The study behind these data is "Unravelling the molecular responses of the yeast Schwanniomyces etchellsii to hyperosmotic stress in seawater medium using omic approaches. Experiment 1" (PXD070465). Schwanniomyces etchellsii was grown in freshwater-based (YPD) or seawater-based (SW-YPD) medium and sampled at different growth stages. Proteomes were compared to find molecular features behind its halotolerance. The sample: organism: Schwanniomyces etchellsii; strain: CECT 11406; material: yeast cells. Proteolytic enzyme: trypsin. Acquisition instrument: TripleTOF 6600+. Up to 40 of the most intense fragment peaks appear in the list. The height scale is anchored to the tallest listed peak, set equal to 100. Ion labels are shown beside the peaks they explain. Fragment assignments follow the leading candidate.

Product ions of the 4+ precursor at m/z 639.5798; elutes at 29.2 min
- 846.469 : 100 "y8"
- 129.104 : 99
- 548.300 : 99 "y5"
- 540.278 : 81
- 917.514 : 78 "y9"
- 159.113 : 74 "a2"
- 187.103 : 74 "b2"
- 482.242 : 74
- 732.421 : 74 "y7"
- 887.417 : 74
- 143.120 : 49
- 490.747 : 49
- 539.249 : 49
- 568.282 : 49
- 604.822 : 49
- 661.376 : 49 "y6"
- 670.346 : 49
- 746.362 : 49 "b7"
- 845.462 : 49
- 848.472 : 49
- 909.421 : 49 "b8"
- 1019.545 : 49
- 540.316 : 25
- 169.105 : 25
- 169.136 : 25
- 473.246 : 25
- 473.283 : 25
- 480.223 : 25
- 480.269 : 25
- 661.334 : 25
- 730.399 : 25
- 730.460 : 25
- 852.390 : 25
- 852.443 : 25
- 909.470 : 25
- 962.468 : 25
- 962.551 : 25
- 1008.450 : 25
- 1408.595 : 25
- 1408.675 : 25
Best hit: SVQSDKTYVSAVANSTANALSSLNK (90%)
Molecular formula: C107H179N31O41
Calculated mass: 2554.2875 Da
Mass error: +1.0 ppm
Bonds covered: 8 of 24
Order not shown by the fragments: S1-V2, Q3-T7, V9-T16, S21-K25